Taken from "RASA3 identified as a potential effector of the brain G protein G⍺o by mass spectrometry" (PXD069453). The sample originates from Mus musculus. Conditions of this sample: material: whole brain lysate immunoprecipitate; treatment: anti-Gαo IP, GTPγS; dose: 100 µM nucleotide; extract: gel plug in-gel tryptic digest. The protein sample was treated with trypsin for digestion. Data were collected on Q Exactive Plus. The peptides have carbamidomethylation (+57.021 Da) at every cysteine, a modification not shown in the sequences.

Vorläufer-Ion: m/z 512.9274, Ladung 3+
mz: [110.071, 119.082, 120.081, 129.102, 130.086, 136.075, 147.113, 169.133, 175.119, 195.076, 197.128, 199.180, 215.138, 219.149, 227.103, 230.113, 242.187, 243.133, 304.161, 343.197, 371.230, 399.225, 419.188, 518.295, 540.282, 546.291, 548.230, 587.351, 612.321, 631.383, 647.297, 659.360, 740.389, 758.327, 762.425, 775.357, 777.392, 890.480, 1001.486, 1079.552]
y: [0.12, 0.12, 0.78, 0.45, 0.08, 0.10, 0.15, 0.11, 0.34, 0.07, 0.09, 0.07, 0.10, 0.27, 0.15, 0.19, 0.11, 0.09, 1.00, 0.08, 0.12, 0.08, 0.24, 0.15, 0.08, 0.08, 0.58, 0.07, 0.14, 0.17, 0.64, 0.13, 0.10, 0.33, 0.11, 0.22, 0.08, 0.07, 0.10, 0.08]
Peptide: LKEIFMQVEDER [0.98]
Modifications: none
Monoisotopic mass: 1535.7654 Da
Matched intensity: 63%
Cleavages seen: 9 of 11
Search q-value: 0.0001
Organism: Mus musculus
Order not fixed by the main ion series: L1-K2, I4-F5
Interpreted peaks: [(120.081, "immonium F"), (175.119, "y1"), (215.138, "int. EI-CO"), (242.187, "b2"), (243.133, "int. EI"), (304.161, "y2"), (371.230, "b3"), (419.188, "y3"), (518.295, "int. KEIF"), (548.230, "y4"), (631.383, "b5"), (647.297, "y5"), (758.327, "y6-NH3"), (762.425, "b6"), (775.357, "y6"), (890.480, "b7")]